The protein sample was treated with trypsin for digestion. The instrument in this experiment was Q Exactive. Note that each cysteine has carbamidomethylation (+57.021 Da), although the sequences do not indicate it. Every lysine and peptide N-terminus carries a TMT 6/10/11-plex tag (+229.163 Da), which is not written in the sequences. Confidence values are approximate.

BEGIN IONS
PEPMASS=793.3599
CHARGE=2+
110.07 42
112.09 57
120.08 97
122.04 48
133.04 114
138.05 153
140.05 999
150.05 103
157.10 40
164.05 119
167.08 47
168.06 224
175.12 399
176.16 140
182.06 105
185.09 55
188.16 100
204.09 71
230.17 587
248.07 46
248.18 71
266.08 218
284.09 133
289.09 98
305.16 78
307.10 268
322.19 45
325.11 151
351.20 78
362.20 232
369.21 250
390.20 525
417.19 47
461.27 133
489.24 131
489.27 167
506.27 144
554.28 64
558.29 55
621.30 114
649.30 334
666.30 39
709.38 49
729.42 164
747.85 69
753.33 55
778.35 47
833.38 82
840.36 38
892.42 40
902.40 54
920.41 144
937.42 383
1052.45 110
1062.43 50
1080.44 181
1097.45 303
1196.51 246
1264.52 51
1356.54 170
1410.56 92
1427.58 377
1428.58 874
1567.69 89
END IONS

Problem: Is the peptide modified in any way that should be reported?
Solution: No, there is none to report.

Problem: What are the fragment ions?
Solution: [(175.12, "y1 +R"), (322.19, "y2 +F"), (506.27, "y4 +PS"), (666.30, "y5 +C"), (753.33, "y6 +S"), (840.36, "y7 +S"), (937.42, "y8 +P"), (1097.45, "y9 +C"), (1196.51, "y10 +V"), (390.20, "b1 +C"), (489.27, "b2 +V"), (649.30, "b3 +C"), (833.38, "b5 +PS"), (920.41, "b6 +S"), (1080.44, "b7 +C"), (1264.52, "b9 +PS"), (305.16, "y2-NH3"), (489.24, "y4-NH3"), (902.40, "b6-H2O"), (1062.43, "b7-H2O"), (362.20, "a1"), (461.27, "a2"), (621.30, "a3"), (892.42, "a6"), (1052.45, "a7"), (112.09, "imm R-NH3"), (120.08, "imm F"), (133.04, "imm C(cam)"), (230.17, "cleaved tag")]

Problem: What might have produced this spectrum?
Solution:
1. CVCPSSCPSFR, almost certain, 99%

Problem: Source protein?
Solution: Kazal-like domain-containing protein (NEMVEDRAFT_v1g128631, A7SRA3), residues 34 to 44.

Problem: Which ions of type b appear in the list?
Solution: b1, b2, b3, b5, b6, b7 and b9.

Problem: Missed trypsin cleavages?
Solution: The peptide contains none.

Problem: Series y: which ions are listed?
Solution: y1, y2, y4, y5, y6, y7, y8, y9 and y10.